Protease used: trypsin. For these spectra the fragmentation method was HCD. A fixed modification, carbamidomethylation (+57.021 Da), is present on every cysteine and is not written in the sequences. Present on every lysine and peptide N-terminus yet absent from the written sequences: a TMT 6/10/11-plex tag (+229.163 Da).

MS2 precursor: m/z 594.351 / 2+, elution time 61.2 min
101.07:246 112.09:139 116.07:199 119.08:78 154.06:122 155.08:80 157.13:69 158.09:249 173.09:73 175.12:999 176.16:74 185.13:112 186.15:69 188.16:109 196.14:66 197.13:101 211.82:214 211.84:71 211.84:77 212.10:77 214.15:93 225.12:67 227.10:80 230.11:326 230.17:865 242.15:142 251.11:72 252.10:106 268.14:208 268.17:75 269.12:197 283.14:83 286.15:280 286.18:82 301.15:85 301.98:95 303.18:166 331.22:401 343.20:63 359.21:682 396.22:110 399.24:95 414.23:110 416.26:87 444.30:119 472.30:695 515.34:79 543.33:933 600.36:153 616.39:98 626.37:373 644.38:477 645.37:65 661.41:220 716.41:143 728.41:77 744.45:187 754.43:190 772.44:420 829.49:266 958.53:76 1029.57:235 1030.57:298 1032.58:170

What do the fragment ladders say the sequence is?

The precursor m/z of 594.351 at charge 2+ translates to a neutral mass of 1186.687 Da.

y ladder as read from the C-terminus, with water plus a proton (19.018) as the base:
y1 175.12: +156.10 = R
y2 303.18: +128.06 = Q
y3 416.26: +113.08 = L/I
y5 645.37: +229.11 = perhaps Q + T (order unknown)
y6 716.41: +71.04 = A
y7 829.49: +113.08 = L/I
The last y ion falls 358.20 short of MH+, which corresponds to E with the terminal +229.16

In the b series, reading runs from the N-terminus and begins at a proton (1.007):
b1 359.21: +358.20 = E with the terminal +229.16
b2 472.30: +113.09 = L/I
b3 543.33: +71.03 = A
b4 644.38: +101.05 = T
b5 772.44: +128.06 = Q
What is left from the last b ion to MH+ less water: 397.24 = a stretch of undetermined residues

For the matched peptide, ELATQIQR, the calculated mass is 1186.687 Da. Telling L from I takes more than these masses.

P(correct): 99%
Peaks accounted for:
ion	m/z
imm(Q)	101.07
imm(R-NH3)	112.09
AT-H2O internal	155.08
LA-CO internal	157.13
y1-NH3+	158.09
AT internal	173.09
y1+	175.12
LA internal	185.13
TQ-H2O internal	212.10
QI-CO internal	214.15
TQ internal	230.11
intact tag	230.17
QI internal	242.15
LAT-H2O internal	268.17
ATQ-H2O internal	283.14
y2-NH3+	286.15
LAT internal	286.18
ATQ internal	301.15
y2+	303.18
a1+	331.22
TQI internal	343.20
b1+	359.21
y3-NH3+	399.24
LATQ internal	414.23
y3+	416.26
a2+	444.30
b2+	472.30
a3+	515.34
b3+	543.33
a4+	616.39
b4-H2O+	626.37
b4+	644.38
y5+	645.37
y6+	716.41
a5+	744.45
b5-H2O+	754.43
b5+	772.44
y7+	829.49